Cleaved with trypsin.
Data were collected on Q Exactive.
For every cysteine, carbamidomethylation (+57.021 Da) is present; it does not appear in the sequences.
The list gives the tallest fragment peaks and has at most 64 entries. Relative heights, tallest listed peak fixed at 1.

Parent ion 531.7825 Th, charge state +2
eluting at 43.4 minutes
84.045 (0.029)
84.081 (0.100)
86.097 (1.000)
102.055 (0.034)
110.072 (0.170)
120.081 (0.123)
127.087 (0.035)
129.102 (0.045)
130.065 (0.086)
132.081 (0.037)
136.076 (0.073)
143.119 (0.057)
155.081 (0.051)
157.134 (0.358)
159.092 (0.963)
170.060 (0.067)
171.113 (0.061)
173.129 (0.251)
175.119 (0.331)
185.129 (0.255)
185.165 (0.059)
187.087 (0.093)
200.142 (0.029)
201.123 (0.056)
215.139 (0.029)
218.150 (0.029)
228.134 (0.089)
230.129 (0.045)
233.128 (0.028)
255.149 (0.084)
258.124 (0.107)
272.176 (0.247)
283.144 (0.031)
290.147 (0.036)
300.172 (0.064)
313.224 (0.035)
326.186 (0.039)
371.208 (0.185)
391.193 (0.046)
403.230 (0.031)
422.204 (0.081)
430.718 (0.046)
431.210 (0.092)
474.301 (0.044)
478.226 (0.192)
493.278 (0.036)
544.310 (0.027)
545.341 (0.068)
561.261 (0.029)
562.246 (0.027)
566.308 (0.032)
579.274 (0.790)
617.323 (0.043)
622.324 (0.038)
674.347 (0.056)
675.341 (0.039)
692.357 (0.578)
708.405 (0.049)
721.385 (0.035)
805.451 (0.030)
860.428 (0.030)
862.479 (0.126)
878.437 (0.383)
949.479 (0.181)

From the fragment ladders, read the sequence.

The precursor has m/z 531.7825 and charge 2+, which gives a neutral mass of 1061.550 Da.

y series, reading in from the C-terminus, initial value water plus a proton (19.018):
y1 175.119: +156.101 = R
y2 290.147: +115.028 = D
y3 391.193: +101.046 = T
y4 478.226: +87.033 = S
y5 579.274: +101.048 = T
y6 692.357: +113.083 = L/I
y7 878.437: +186.080 = W
y8 949.479: +71.042 = A
MH+ minus the last y ion: 113.08 = L/I

b ions, from the N-terminus, starting at a proton (1.007):
b2 185.129: +184.122 = perhaps A + L/I (order unknown)
b3 371.208: +186.079 = W

Record: peptide IAWLTSTDR, matched; mass 1061.551 Da, calculated. The masses do not tell L from I, so that choice is not read from the ladders.

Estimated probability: 0.99
Peak identities:
86.097  L/I immonium
157.134  a2
159.092  W immonium
175.119  y1
185.129  b2
215.139  internal LT
230.129  internal AW-CO
258.124  internal AW
272.176  internal WL-CO
290.147  y2
300.172  internal WL
371.208  b3
391.193  y3
430.718  y7-H2O++
431.210  y7-NH3++
478.226  y4
561.261  y5-H2O
562.246  y5-NH3
579.274  y5
674.347  y6-H2O
692.357  y6
860.428  y7-H2O
878.437  y7
949.479  y8